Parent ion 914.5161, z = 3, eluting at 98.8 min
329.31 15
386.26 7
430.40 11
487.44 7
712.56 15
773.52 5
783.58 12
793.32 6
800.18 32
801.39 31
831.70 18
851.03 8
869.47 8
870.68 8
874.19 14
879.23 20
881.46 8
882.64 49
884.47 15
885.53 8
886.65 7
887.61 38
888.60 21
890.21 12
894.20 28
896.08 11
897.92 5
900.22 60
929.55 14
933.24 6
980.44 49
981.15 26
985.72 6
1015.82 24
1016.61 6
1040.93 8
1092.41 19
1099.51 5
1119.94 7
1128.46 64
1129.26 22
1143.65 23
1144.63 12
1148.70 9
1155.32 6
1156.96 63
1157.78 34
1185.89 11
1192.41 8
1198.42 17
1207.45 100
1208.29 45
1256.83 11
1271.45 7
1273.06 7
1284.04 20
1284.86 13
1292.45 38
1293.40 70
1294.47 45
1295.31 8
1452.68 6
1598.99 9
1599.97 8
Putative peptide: (tmt)-VTGPQATTGTPLVTMR(me)PASQAGK(tmt)
Confidence: more likely than not, 80%
Precursor neutral mass: 2740.526 Da
Fragment matches: 329.31 b1; 430.40 b2; 712.56 b5; 773.52 y6-NH3; 783.58 b6; 800.18 y13^2; 869.47 y7-H2O; 879.23 y15^2; 884.47 b7; 885.53 b7 isotope; 887.61 y7; 888.60 y7 isotope; 929.55 y16^2; 980.44 y17^2; 985.72 b8; 1015.82 y18^2; 1128.46 y20^2; 1143.65 b10; 1144.63 b10 isotope; 1155.32 b21^2; 1156.96 y21^2; 1198.42 y22-H2O^2; 1207.45 y22^2; 1452.68 b13; 1598.99 y13; 1599.97 y13 isotope

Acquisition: The sample comes from Homo sapiens. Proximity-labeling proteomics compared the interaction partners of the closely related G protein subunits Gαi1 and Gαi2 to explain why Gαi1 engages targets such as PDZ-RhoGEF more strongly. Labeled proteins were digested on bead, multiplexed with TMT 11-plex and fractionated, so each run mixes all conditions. Digest: trypsin. Run on Orbitrap Fusion, fragmented with CID. Fragment tolerance: 0.5 m/z.